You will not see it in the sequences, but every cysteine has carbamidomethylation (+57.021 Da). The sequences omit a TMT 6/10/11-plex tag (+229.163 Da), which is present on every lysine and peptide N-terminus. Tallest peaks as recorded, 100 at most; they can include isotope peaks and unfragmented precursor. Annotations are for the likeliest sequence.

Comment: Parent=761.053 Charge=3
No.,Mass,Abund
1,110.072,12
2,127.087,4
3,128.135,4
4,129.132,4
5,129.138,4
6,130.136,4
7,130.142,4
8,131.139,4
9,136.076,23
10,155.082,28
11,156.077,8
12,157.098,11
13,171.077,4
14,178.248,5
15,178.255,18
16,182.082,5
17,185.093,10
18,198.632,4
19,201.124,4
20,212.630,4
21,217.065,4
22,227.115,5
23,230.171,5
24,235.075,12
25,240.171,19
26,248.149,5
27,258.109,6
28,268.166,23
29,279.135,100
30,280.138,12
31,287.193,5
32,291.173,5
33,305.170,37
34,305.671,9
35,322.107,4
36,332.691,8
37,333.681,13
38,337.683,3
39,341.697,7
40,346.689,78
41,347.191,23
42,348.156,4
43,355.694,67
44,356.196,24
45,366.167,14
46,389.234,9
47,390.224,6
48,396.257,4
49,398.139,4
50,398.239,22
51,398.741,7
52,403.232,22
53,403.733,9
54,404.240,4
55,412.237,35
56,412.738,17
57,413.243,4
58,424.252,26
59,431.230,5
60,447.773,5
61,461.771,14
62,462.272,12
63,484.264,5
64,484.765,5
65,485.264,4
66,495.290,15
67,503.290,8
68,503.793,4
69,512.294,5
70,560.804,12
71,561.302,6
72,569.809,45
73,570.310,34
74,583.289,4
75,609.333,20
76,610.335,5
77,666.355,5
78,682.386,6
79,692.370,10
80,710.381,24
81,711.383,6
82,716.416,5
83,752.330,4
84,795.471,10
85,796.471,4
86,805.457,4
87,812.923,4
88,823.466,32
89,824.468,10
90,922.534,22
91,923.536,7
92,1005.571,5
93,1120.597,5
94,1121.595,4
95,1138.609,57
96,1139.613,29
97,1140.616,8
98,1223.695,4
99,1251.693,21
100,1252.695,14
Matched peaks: 182.082 [y1], 279.135 [y2], 366.167 [y3], 287.193 [b1], 424.252 [b2], 212.630 [b2^2], 495.290 [b3], 248.149 [b3^2], 609.333 [b4], 305.170 [b4^2], 710.381 [b5], 355.694 [b5^2], 823.466 [b6], 412.237 [b6^2], 922.534 [b7], 461.771 [b7^2], 512.294 [b8^2], 1138.609 [b9], 569.809 [b9^2], 1251.693 [b10], 348.156 [y3-18], 692.370 [b5-18], 346.689 [b5-18^2], 805.457 [b6-18], 403.232 [b6-18^2], 1005.571 [b8-18], 503.290 [b8-18^2], 1120.597 [b9-18], 560.804 [b9-18^2], 396.257 [a2], 682.386 [a5], 795.471 [a6], 1223.695 [a10], 127.087 [int PG-28], 155.082 [int PG], 157.098 [int SP-28], 185.093 [int SP], 201.124 [int VT], 217.065 [int SM[+15.9949]-18], 235.075 [int SM[+15.9949]], 268.166 [int LPG], 322.107 [int SM[+15.9949]S], 398.139 [int YSM[+15.9949]], 431.230 [int PGIY], 110.072 [imm. H], 136.076 [imm. Y], 230.171 [whole tag], 128.135 [tag reporter], 129.132 [tag reporter], 129.138 [tag reporter], 130.136 [tag reporter], 130.142 [tag reporter], 131.139 [tag reporter], 280.138 [y2 isotope], 305.671 [b4^2 isotope], 347.191 [b5-18^2 isotope], 356.196 [b5^2 isotope], 403.733 [b6-18^2 isotope], 412.738 [b6^2 isotope], 413.243 [b6^2 2nd isotope], 462.272 [b7^2 isotope], 503.793 [b8-18^2 isotope], 561.302 [b9-18^2 isotope], 570.310 [b9^2 isotope], 610.335 [b4 isotope], 711.383 [b5 isotope], 796.471 [a6 isotope], 824.468 [b6 isotope], 923.536 [b7 isotope], 1121.595 [b9-18 isotope], 1139.613 [b9 isotope], 1140.616 [b9 2nd isotope], 1252.695 [b10 isotope]
Best match: GHANTLVTDLPGIYSM[+15.9949]SPY 55%; else GHANTLVTDLP[+15.9949]GIYSMSPY 40%
Source protein: Ferrous iron transport protein B (Dhaf_0292, B8G0U1); Species: Desulfitobacterium hafniense; Observed mass: 2280.137 Da

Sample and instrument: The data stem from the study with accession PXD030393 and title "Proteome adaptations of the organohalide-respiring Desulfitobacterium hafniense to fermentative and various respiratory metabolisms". Source organism: Desulfitobacterium hafniense DCB-2. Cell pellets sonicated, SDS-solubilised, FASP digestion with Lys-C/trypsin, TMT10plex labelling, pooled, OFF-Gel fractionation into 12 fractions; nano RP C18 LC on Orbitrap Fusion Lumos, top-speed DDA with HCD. Peptides were produced with trypsin as the protease. Mass spectrometer Orbitrap Fusion Lumos, fragmentation HCD.